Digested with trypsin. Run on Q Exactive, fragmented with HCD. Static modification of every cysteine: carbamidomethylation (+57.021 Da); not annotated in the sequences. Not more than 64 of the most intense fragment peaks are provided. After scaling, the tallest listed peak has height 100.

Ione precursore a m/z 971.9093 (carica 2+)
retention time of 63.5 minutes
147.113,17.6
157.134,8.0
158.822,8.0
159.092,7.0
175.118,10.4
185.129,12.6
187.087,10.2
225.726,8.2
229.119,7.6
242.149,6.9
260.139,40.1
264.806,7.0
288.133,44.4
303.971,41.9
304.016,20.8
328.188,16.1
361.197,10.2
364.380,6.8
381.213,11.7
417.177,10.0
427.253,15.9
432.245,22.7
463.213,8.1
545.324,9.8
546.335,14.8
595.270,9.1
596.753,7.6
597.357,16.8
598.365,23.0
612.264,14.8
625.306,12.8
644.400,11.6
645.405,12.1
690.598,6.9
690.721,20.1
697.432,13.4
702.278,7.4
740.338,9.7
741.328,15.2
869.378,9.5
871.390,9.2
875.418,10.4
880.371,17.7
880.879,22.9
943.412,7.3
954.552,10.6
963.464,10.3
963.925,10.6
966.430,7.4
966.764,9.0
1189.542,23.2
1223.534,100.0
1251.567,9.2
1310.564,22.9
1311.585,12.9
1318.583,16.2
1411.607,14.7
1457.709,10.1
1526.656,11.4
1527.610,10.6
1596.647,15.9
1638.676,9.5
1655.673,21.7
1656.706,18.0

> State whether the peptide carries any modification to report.
None.

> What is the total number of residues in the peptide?
It has 15 residues.

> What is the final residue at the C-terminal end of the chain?
Arginine, written R.

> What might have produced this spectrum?
TWEDTSPEQEDTYWR
Confidence: confident

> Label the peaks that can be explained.
175.12 (y(1)); 361.20 (y(2)); 625.31 (y(4)); 740.34 (y(5)); 869.38 (y(6)); 1223.53 (y(9)); 612.26 (y(9)(2+)); 1310.56 (y(10)); 1411.61 (y(11)); 1526.66 (y(12)); 1655.67 (y(13)); 288.13 (b(2)); 417.18 (b(3)); 702.28 (b(6)-18); 260.14 (a(2)); 159.09 (W immonium)

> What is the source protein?
Microtubule associated protein 1A (MAP1A, A0A3Q1M9Z4), residues 1993 to 2007.

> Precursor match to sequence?
Theoretical m/z = 971.9081, thus error = +1.2 ppm.

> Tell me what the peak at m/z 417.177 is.
m/z 417.177 corresponds to b(3), i.e. the first 3 residues (TWE), charge 1+.

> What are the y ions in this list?
y1, y2, y4, y5, y6, y9, y10, y11, y12 and y13.